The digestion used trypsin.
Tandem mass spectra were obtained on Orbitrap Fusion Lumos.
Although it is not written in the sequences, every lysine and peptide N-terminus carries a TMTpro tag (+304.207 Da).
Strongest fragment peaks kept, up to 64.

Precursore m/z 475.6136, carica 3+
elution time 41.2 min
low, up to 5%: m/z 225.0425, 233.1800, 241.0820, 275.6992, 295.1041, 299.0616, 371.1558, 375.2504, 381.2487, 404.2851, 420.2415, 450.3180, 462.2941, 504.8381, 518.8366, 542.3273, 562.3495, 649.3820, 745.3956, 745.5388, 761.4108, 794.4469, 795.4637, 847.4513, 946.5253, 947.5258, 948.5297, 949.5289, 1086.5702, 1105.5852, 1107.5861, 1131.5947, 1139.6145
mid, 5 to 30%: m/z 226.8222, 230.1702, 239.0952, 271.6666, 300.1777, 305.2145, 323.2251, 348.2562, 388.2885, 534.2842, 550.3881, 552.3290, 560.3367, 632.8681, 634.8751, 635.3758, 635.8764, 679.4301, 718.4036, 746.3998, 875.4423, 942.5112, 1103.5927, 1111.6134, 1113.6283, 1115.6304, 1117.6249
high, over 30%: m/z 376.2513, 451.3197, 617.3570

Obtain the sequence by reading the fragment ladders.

For the precursor at m/z 475.6136 in charge state 3+, the neutral mass is 1423.819 Da.

y-ion series, C-terminus onward, starting at 19.018 (water plus a proton):
y1 451.3197: +432.3019 = K(+304.21)
y2 550.3881: +99.0684 = V
y3 679.4301: +129.0420 = E
From: last y ion; to: whole peptide (MH+); difference: 745.40 = a gap, not read here

b ladder, read from the N-terminal end, beginning with a proton (1.007):
b1 376.2513: +375.2440 = A with the terminal +304.21
b3 560.3367: +184.0854 = a gap that may be P + S (this step gives no order)
b4 617.3570: +57.0203 = G
b5 746.3998: +129.0428 = E
b6 875.4423: +129.0425 = E
Subtract the last b ion from the whole peptide (MH+, less water): 531.37 = a gap that may be K(+304.21) + V (this step gives no order)

From these steps alone: A[184.0854]GEEVK.

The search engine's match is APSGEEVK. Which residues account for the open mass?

The gap of 184.0854 is PS, calculated 184.085.
Peptide mass: 1423.817 Da (calculated).

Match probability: 98%
Fragment matches: 275.6992 = y2(2+), 305.2145 = tag ion, 348.2562 = a1, 371.1558 = internal PSGE, 376.2513 = b1, 451.3197 = y1, 542.3273 = b3-H2O, 550.3881 = y2, 560.3367 = b3, 617.3570 = b4, 679.4301 = y3, 718.4036 = a5, 746.3998 = b5, 847.4513 = a6, 875.4423 = b6